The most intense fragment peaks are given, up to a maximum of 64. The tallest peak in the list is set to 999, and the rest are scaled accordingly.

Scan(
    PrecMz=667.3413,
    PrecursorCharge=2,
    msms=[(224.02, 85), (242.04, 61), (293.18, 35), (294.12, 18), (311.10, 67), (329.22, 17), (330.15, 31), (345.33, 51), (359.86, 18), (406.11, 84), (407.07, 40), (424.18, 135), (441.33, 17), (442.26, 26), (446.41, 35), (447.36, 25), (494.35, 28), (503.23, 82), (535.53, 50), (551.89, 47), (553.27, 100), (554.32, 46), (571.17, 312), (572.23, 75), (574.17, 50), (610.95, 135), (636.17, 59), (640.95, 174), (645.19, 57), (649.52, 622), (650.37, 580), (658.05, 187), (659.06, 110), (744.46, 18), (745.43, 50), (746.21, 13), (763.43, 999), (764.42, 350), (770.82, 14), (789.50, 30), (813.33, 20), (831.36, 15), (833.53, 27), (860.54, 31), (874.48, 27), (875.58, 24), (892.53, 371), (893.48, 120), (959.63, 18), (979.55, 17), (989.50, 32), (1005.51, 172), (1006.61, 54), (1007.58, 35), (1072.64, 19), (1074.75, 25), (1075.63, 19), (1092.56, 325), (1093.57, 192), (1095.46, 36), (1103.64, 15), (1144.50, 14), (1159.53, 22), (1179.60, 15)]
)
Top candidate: [+42.0106]-AQSLEPYGTGLR, 0.75
Observed mass: 1332.668 Da
Peak identities: y7+ at 763.43, y8+ at 892.53, y7+ isotope at 764.42, y10+ at 1092.56, b5+ at 571.17, y10+ isotope at 1093.57, prec-H2O++ at 658.05, y9+ at 1005.51, b4-H2O+ at 424.18, y11++ at 610.95, y8+ isotope at 893.48, b5-H2O+ at 553.27, b2-H2O+ at 224.02, y5+ at 503.23, b5+ isotope at 572.23, b3-H2O+ at 311.10, b2+ at 242.04, y9+ isotope at 1006.61, y3+ at 345.33, y7-H2O+ at 745.43, b9+ at 989.50, y8-H2O+ at 874.48, b4+ at 442.26, b11+ at 1159.53, b7-H2O+ at 813.33, b7+ at 831.36

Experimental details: Origin (species): Homo sapiens. Experimental condition: strain: MCF-7; material: cells; extract: immunoprecipitate, in-gel trypsin digest. The proteins underwent trypsin digestion. MS2 resolution: low (0.5 m/z tolerance).